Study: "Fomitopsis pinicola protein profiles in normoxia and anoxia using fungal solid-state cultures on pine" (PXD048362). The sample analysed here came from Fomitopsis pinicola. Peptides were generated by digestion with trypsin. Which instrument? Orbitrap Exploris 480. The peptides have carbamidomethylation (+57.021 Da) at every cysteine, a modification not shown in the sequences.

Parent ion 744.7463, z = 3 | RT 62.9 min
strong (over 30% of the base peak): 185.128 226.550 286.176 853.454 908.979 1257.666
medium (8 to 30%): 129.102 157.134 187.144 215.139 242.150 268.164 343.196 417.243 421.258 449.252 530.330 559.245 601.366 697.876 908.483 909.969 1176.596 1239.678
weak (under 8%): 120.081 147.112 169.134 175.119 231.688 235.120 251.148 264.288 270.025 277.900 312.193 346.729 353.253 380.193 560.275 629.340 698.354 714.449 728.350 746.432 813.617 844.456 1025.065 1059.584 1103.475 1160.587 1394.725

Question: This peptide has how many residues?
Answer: 21 residues long.

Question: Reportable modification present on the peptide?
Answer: No reportable modification.

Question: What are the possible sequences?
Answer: LATLQPTLHPTSEELAIGNVK
Certainty: 0.99

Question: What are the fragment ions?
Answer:
y1-H2O: 129.102
y1: 147.112
a2: 157.134
b2: 185.128
internal TL-CO: 187.144
internal TL: 215.139
internal HP: 235.120
internal LQ: 242.150
internal LH: 251.148
b3-H2O: 268.164
b3: 286.176
internal PTL: 312.193
y3-NH3: 343.196
y4: 417.243
internal PTLH: 449.252
y5: 530.330
y6: 601.366
y12^2: 629.340
y13^2: 697.876
y7: 714.449
y16-H2O^2: 844.456
y16^2: 853.454
b17^2: 908.483
y17-NH3^2: 908.979
y12: 1257.666
y13: 1394.725